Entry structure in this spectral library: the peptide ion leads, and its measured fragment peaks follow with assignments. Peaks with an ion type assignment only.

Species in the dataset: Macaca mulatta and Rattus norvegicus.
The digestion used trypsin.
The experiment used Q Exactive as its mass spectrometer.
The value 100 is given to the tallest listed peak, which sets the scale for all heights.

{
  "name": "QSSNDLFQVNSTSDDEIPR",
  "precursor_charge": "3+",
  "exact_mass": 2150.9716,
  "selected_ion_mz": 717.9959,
  "msms": [[1232.573, 45.61, "y11"], [1133.506, 88.50, "b10"], [1116.475, 49.47, "b10-NH3"], [1115.489, 14.65, "y10-H2O"], [1019.458, 73.27, "y9"], [932.432, 56.23, "y8"], [920.403, 31.76, "b8"], [903.390, 11.28, "b8-NH3"], [902.402, 12.49, "b8-H2O"], [831.380, 99.82, "y7"], [774.336, 14.76, "b7-H2O"], [744.349, 48.02, "y6"], [645.280, 45.79, "b6"], [628.261, 18.62, "b6-NH3"], [627.271, 39.24, "b6-H2O"], [532.194, 16.52, "b5"], [515.171, 58.96, "b5-NH3"], [514.297, 58.25, "y4"], [514.188, 14.00, "b5-H2O"], [404.140, 10.96, "internal-SSND"], [385.254, 35.51, "y3"], [301.148, 12.81, "internal-VNS"], [283.139, 14.38, "internal-VNS-H2O"], [276.133, 41.13, "internal-FQ"], [272.171, 100.00, "y2"], [255.144, 16.91, "y2-NH3"], [245.076, 12.06, "internal-DE"], [230.075, 9.97, "internal-ND"], [202.082, 11.35, "internal-SN"], [175.118, 54.17, "y1"]]
}
Probability correct: 0.99

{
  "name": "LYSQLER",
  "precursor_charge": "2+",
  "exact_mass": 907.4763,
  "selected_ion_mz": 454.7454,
  "msms": [[795.396, 21.30, "y6"], [777.380, 4.66, "y6-H2O"], [632.333, 98.39, "y5"], [615.310, 3.37, "y5-NH3"], [614.324, 1.29, "y5-H2O"], [587.324, 1.49, "b5-H2O"], [545.303, 8.26, "y4"], [528.277, 3.99, "y4-NH3"], [527.292, 1.58, "y4-H2O"], [417.244, 8.36, "y3"], [400.218, 1.80, "y3-NH3"], [329.182, 1.56, "internal-SQL"], [304.161, 4.88, "y2"], [287.133, 1.37, "y2-NH3"], [277.155, 9.14, "b2"], [249.159, 62.70, "a2"], [243.134, 1.73, "internal-LE"], [216.098, 6.43, "internal-SQ"], [175.118, 19.17, "y1"], [136.075, 89.01, "Imm-Y"], [112.087, 1.40, "Imm-R-NH3"], [102.055, 3.50, "Imm-E"], [101.071, 2.92, "Imm-Q"], [86.097, 100.00, "Imm-L/I"], [84.045, 3.15, "Imm-E-H2O"]]
}
Probability correct: 0.99

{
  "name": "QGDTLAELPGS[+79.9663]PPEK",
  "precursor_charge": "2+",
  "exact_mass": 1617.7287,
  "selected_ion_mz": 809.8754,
  "msms": [[1104.499, 24.38, "y10"], [1015.454, 15.88, "y9-H2O"], [1006.516, 52.54, "y10-H3PO4"], [935.485, 23.06, "y9-H3PO4"], [904.418, 13.27, "y8"], [806.439, 25.54, "y8-H3PO4"], [791.330, 64.70, "y7"], [715.321, 8.71, "b7"], [698.300, 10.03, "b7-NH3"], [697.314, 11.72, "b7-H2O"], [693.355, 89.99, "y7-H3PO4"], [596.304, 11.35, "y6-H3PO4"], [569.257, 18.15, "b6-NH3"], [568.273, 9.75, "b6-H2O"], [539.281, 27.10, "y5-H3PO4"], [498.215, 18.09, "b5-NH3"], [470.262, 100.00, "y4"], [402.160, 8.38, "b4"], [385.135, 37.21, "b4-NH3"], [384.150, 14.14, "b4-H2O"], [373.208, 9.75, "y3"], [301.114, 14.48, "b3"], [284.087, 7.95, "b3-NH3"], [283.103, 10.29, "b3-H2O"], [227.103, 8.82, "internal-PE"], [201.086, 7.82, "internal-AE"], [199.107, 8.26, "internal-PE-CO"], [155.081, 8.34, "internal-PG"], [147.113, 14.29, "y1"], [129.102, 45.19, "y1-H2O"]]
}
Probability correct: 0.99

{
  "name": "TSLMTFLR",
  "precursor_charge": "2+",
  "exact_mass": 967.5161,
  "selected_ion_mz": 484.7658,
  "msms": [[867.467, 10.43, "y7"], [780.440, 36.40, "y6"], [667.356, 59.33, "y5"], [649.346, 5.42, "y5-H2O"], [536.317, 52.29, "y4"], [435.269, 7.32, "y3"], [418.242, 2.71, "y3-NH3"], [288.202, 3.15, "y2"], [284.159, 20.68, "b3-H2O"], [271.175, 5.49, "y2-NH3"], [201.123, 9.30, "internal-SL"], [189.086, 26.73, "b2"], [175.119, 17.66, "y1"], [173.128, 11.87, "internal-SL-CO"], [171.076, 5.04, "b2-H2O"], [161.092, 31.64, "a2"], [120.081, 37.30, "Imm-F"], [104.053, 5.67, "Imm-M"], [86.097, 100.00, "Imm-L/I"], [74.061, 18.88, "a1"]]
}
Probability correct: 0.99

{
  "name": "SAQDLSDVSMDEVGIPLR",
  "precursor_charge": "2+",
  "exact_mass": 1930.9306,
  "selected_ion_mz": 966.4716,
  "msms": [[1645.817, 20.32, "y15"], [1530.768, 15.42, "y14"], [1417.696, 81.69, "y13"], [1399.681, 4.03, "y13-H2O"], [1330.664, 36.94, "y12"], [1215.632, 36.57, "y11"], [1116.568, 100.00, "y10"], [1029.539, 26.17, "y9"], [898.497, 12.61, "y8"], [798.358, 3.50, "b8-H2O"], [783.469, 24.74, "y7"], [717.303, 5.34, "b7"], [654.431, 16.17, "y6"], [555.360, 30.05, "y5"], [515.246, 13.11, "b5"], [498.338, 5.18, "y4"], [497.230, 4.51, "b5-H2O"], [487.248, 10.36, "a5"], [402.161, 33.79, "b4"], [385.254, 98.29, "y3"], [385.131, 3.73, "b4-NH3"], [384.151, 3.64, "b4-H2O"], [368.226, 4.46, "y3-NH3"], [357.178, 3.92, "internal-QDL"], [316.148, 3.95, "internal-DLS"], [315.128, 2.69, "internal-AQD"], [298.139, 3.20, "internal-DLS-H2O"], [287.134, 11.18, "b3"], [244.092, 26.68, "internal-QD"], [229.118, 2.39, "internal-DL"], [201.123, 2.93, "internal-LS"], [200.102, 3.82, "internal-AQ"], [175.119, 18.69, "y1"], [159.076, 13.26, "b2"]]
}
Probability correct: 0.99